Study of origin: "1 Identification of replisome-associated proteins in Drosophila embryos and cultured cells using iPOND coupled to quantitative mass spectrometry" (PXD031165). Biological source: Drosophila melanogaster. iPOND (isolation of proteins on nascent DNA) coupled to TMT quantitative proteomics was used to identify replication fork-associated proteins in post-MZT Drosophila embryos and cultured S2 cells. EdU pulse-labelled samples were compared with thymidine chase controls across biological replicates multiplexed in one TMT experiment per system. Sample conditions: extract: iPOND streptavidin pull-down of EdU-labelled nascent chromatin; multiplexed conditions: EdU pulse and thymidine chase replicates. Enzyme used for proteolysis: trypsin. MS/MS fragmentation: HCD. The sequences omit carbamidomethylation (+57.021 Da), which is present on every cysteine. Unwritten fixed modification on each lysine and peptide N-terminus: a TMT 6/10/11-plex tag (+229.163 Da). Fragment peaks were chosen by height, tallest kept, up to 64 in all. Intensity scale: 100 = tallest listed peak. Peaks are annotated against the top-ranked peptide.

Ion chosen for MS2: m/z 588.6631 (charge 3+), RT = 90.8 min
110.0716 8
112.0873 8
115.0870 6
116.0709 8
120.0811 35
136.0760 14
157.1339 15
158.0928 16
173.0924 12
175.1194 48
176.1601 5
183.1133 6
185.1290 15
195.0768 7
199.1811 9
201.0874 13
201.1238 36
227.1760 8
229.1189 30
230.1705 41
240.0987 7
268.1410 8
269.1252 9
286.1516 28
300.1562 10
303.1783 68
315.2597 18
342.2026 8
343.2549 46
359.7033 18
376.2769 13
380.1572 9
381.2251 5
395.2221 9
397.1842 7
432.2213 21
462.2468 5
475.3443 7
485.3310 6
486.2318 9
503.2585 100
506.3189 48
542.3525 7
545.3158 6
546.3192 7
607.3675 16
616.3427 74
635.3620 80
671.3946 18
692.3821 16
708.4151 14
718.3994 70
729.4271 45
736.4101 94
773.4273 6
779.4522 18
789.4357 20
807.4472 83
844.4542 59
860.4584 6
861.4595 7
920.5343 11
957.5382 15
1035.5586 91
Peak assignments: y4 503.2585 | b4 736.4101 | b7 1035.5586 | b5 807.4472 | b3 635.3620 | y5 616.3427 | b4-H2O 718.3994 | y2 303.1783 | y7 844.4542 | b2 506.3189 | y1 175.1194 | b1 343.2549 | y6 729.4271 | cleaved tag 230.1705 | int LD-CO 201.1238 | int LD 229.1189 | y2-NH3 286.1516 | y3 432.2213 | b5-H2O 789.4357 | a5 779.4522 | a1 315.2597 | y1-NH3 158.0928 | a3 607.3675 | int AL-CO 157.1339 | int AL 185.1290 | y8 957.5382 | a4 708.4151 | imm(Y) 136.0760 | int AE 201.0874 | int TA 173.0924 | b6 920.5343 | int ALD 300.1562 | y4-NH3 486.2318 | int LL-CO 199.1811 | int LL 227.1760 | imm(R-NH3) 112.0873 | int LDL 342.2026
Candidate sequences:
  IYETALDLLAEQR: secure, 99%
Mods: only the fixed ones; Elemental formula: C76[13C]4H131N18[15N]O25; Theoretical neutral mass: 1762.9668 Da; Mass error: +0.4 ppm; Explained intensity: 84%; Cleavages seen: 12 of 12; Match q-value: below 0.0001; Protein match: Small ribosomal subunit protein mS23 (mRpS23, Q8IP62); Position in protein: 113-125; Organism: Drosophila melanogaster; Measured neutral mass: 1762.967 Da; Order taken from the database: none